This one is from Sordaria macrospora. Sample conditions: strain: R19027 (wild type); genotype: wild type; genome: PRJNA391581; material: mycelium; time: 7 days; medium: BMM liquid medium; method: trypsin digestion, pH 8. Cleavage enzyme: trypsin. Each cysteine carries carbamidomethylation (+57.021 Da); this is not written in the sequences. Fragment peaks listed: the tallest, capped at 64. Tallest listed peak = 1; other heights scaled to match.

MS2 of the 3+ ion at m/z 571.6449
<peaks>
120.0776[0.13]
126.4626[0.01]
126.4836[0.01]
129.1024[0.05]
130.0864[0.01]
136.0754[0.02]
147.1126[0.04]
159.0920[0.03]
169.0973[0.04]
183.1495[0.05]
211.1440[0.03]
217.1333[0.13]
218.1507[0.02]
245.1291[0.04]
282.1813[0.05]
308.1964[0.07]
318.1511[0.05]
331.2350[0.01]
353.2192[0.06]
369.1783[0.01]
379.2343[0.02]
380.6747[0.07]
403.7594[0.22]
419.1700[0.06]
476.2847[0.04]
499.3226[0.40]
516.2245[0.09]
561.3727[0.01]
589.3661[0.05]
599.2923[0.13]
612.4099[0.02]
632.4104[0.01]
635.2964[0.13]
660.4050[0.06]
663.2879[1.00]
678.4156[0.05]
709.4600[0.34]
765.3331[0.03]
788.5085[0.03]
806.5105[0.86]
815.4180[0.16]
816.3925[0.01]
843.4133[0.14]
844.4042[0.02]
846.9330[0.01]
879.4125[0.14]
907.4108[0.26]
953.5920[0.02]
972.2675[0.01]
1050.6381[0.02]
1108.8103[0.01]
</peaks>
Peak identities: y1+ +K 147.1126, y2+ +A 218.1507, y3+ +L 331.2350, y5+ +PA 499.3226, y6+ +I 612.4099, y7+ +P 709.4600, y8+ +P 806.5105, y8++ 403.7594, y9+ +F 953.5920, y10+ +P 1050.6381, b3+ +M[Oxidation]RD 419.1700, b4+ +P 516.2245, b5+ +F 663.2879, b6++ +P 380.6747, b7+ +F 907.4108, y1-H2O+ 129.1024, y1-NH3+ 130.0864, b7-CH4SO+ 843.4133, b10-NH3++ 599.2923, a5+ 635.2964, a7+ 879.4125, internal PA 169.0973, internal PI-CO 183.1495, internal PI 211.1440, internal PF-CO 217.1333, internal PF 245.1291, internal IPA 282.1813, internal PPI 308.1964, internal PALA 353.2192, internal PIPA 379.2343, internal PPIPA 476.2847, internal PPIPAL 589.3661
Top hit: M[Oxidation]RDPFPFPPIPALAK
Probability: 0.99
PTMs: oxidation on M1
Matched intensity: 87%
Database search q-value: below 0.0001
Source protein: TLC domain-containing protein (SMACR_00472, A0A8S9A1N3)
Protein positions: 1-15
Protein's organism: Sordaria macrospora
Measured neutral mass: 1711.913 Da